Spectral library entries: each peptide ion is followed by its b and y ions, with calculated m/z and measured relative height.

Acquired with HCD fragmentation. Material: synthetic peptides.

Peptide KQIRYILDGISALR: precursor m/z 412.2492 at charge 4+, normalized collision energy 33
175.119 24 <y(1)>
176.120 1 <b(4)+++>
180.124 1 <y(3)++>
223.640 8 <y(4)++>
257.161 1 <b(2)>
263.677 1 <b(4)++>
280.182 1 <y(5)++>
288.203 31 <y(2)>
345.208 2 <b(5)++>
359.240 29 <y(3)>
363.213 1 <b(9)+++>
370.245 1 <b(3)>
401.750 11 <b(6)++>
446.272 100 <y(4)>
458.292 10 <b(7)++>
515.806 9 <b(8)++>
526.346 1 <b(4)>
544.317 15 <b(9)++>
559.356 1 <y(5)>
600.859 1 <b(10)++>
616.378 1 <y(6)>
689.409 2 <b(5)>
731.405 1 <y(7)>
802.493 4 <b(6)>
915.577 1 <b(7)>
1030.604 1 <b(8)>
1087.626 5 <b(9)>

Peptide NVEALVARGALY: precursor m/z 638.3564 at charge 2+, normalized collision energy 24
182.081 34 <y(1)>
214.119 49 <b(2)>
295.165 52 <y(2)>
343.161 28 <b(3)>
414.198 34 <b(4)>
423.224 7 <y(4)>
455.759 12 <b(9)++>
491.277 35 <b(10)++>
527.282 24 <b(5)>
531.801 3 <y(10)++>
547.819 17 <b(11)++>
579.325 18 <y(5)>
626.351 14 <b(6)>
650.362 49 <y(6)>
697.388 6 <b(7)>
749.430 56 <y(7)>
853.489 16 <b(8)>
862.515 43 <y(8)>
910.510 5 <b(9)>
933.552 43 <y(9)>
981.548 66 <b(10)>
1062.594 100 <y(10)>
1094.632 31 <b(11)>

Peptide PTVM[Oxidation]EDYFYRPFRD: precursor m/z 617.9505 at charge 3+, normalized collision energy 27
134.045 3 <y(1)>
199.108 58 <b(2)>
267.637 1 <y(4)++>
290.146 1 <y(2)>
298.176 10 <b(3)>
345.688 1 <y(5)++>
427.219 3 <y(6)++>
445.212 7 <b(4)>
500.754 4 <y(7)++>
534.267 11 <y(4)>
582.285 91 <y(8)++>
639.799 23 <y(9)++>
659.792 3 <b(10)++>
689.281 13 <b(6)>
704.320 43 <y(10)++>
777.838 81 <y(11)++>
781.853 1 <b(12)++>
827.372 100 <y(12)++>
852.344 2 <b(7)>
859.903 1 <b(13)++>
877.896 89 <y(13)++>

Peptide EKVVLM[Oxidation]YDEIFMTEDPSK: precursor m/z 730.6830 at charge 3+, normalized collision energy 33
147.113 20 <y(1)>
234.145 10 <y(2)>
258.145 7 <b(2)>
331.198 100 <y(3)>
357.213 9 <b(3)>
446.225 20 <y(4)>
456.282 8 <b(4)>
569.366 9 <b(5)>
575.267 18 <y(5)>
676.315 79 <y(6)>
716.401 4 <b(6)>
807.355 70 <y(7)>
879.464 5 <b(7)>
954.424 73 <y(8)>
994.491 15 <b(8)>
1067.508 5 <y(9)>
1123.534 35 <b(9)>
1236.618 16 <b(10)>
1383.687 3 <b(11)>

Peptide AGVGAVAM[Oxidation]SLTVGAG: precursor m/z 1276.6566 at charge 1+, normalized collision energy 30
356.193 78 <b(5)>
455.261 100 <b(6)>
526.298 89 <b(7)>
673.334 50 <b(8)>
760.366 39 <b(9)>
974.498 37 <b(11)>